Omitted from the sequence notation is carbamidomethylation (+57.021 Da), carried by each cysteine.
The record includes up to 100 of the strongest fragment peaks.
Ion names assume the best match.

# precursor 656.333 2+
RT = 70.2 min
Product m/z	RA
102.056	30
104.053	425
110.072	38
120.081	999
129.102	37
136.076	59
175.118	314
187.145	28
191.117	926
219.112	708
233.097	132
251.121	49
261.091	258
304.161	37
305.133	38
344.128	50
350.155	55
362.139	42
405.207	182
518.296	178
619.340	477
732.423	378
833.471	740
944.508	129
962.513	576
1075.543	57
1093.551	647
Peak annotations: y1+ +R (175.118), y2+ +E (304.161), y3+ +T (405.207), y4+ +L (518.296), y5+ +T (619.340), y6+ +L (732.423), y7+ +T (833.471), y8+ +E (962.513), y9+ +M (1093.551), b2+ +AF (219.112), b3+ +M (350.155), y8-H2O+ (944.508), y9-H2O+ (1075.543), a2+ (191.117), ME-CO internal (233.097), ME internal (261.091), MET-H2O internal (344.128), MET internal (362.139), imm(E) (102.056), imm(M) (104.053), imm(F) (120.081)
Best match: AFMETLTLTER
Assignment confidence: firm, 99%
Other contenders: none in contention
Share of listed intensity explained: 97% | Order not fixed by the main ion series: A1-F2

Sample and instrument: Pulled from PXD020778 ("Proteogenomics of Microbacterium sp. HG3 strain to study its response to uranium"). The sample derives from Microbacterium sp. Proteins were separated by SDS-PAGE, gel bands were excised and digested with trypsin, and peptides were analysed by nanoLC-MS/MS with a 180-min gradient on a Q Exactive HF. Enzyme: trypsin. Measured on Q Exactive HF.